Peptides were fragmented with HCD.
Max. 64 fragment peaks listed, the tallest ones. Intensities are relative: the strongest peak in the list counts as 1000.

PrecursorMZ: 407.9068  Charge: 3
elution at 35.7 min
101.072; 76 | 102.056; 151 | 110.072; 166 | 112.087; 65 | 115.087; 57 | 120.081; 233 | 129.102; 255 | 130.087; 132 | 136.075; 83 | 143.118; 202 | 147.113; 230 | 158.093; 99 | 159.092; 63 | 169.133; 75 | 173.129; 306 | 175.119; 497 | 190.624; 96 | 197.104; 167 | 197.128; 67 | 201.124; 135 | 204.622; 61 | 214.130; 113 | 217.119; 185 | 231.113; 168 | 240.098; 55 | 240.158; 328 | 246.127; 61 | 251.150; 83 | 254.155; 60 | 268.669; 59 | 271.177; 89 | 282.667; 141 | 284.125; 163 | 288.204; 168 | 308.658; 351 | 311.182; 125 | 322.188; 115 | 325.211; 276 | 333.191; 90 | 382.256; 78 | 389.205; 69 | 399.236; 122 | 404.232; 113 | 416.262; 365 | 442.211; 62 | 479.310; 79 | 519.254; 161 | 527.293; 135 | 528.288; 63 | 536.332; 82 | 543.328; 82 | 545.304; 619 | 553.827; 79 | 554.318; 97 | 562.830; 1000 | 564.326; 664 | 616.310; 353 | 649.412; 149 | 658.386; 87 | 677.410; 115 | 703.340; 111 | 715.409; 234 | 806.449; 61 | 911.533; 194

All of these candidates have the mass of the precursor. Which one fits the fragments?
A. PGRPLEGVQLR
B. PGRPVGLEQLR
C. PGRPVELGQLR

Option B, PGRPVGLEQLR.

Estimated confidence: 0.99
Interpreted peaks:
175.119: y1
288.204: y2
416.262: y3
545.304: y4
658.386: y5
715.409: y6
911.533: y8
562.830: y10^2
311.182: b3
204.622: b4^2
254.155: b5^2
564.326: b6
282.667: b6^2
677.410: b7
806.449: b8
158.093: y1-NH3
271.177: y2-NH3
399.236: y3-NH3
527.293: y4-H2O
553.827: y10-H2O^2
554.318: y10-NH3^2
536.332: a6
649.412: a7
169.133: PV-CO internal
197.128: PV internal
214.130: GR internal
101.072: immonium Q
102.056: immonium E
112.087: immonium R-NH3